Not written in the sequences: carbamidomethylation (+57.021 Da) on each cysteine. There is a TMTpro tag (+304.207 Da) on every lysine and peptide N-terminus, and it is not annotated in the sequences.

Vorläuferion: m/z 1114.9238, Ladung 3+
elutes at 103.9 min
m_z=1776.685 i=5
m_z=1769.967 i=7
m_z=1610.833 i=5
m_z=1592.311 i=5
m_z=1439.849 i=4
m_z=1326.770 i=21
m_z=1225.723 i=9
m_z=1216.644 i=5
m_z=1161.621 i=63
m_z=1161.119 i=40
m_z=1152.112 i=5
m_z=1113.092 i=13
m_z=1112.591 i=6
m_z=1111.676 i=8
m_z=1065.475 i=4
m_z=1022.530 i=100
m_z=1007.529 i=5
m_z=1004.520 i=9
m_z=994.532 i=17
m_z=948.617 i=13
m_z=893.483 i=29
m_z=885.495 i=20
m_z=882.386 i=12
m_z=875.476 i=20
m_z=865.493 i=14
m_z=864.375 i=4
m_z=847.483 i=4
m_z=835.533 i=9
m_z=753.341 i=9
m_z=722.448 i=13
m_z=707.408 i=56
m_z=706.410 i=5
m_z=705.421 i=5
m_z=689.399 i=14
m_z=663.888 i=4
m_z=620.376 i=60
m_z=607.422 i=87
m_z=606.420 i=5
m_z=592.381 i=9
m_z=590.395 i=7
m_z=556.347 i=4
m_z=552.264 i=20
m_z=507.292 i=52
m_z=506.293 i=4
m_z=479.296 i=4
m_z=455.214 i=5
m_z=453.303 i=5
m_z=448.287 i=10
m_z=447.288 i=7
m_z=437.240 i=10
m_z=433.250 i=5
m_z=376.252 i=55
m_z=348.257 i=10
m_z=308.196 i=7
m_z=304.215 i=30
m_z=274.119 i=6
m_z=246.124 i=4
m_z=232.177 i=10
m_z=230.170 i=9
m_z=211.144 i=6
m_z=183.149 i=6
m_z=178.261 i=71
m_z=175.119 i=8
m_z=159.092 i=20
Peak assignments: 175.119 y1; 607.422 y2; 304.215 y2^2; 722.448 y3; 835.533 y4; 948.617 y5; 1111.676 y6; 556.347 y6^2; 1225.723 y7; 1326.770 y8; 663.888 y8^2; 1439.849 y9; 1769.967 y13; 885.495 y13^2; 1007.529 y15^2; 1112.591 y17^2; 1161.119 y18^2; 376.252 b1; 507.292 b2; 620.376 b3; 707.408 b4; 893.483 b5; 1022.530 b6; 1216.644 b8; 590.395 y2-17; 705.421 y3-17; 1152.112 y18-18^2; 689.399 b4-18; 875.476 b5-18; 1004.520 b6-18; 348.257 a1; 479.296 a2; 592.381 a3; 865.493 a5; 994.532 a6; 183.149 int PL-28; 211.144 int PL; 246.124 int SW-28; 274.119 int SW; 308.196 int PPL; 437.240 int EPPL; 455.214 int PLED; 552.264 int PPLED; 159.092 imm W; 1113.092 y17^2 isotope; 1161.621 y18^2 isotope
Ranked matches: {"AMLSWEPPLEDGGSEITNYIIDKR": "very high, 99%"}
Mods: only the fixed ones
Formula: C137[13C]14H238N32[15N]4O46S
Precursor error: +1.0 ppm
Bond coverage: 19 of 23
Protein: Titin (Ttn, A2ASS6)
Order not fixed by the main ion series: E10-D11, G12-E15

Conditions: This sample is of Mus musculus origin. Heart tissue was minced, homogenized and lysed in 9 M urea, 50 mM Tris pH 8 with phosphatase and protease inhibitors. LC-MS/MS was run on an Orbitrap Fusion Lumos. The sample was digested using trypsin. Spectra from Orbitrap Fusion Lumos, fragmentation method HCD.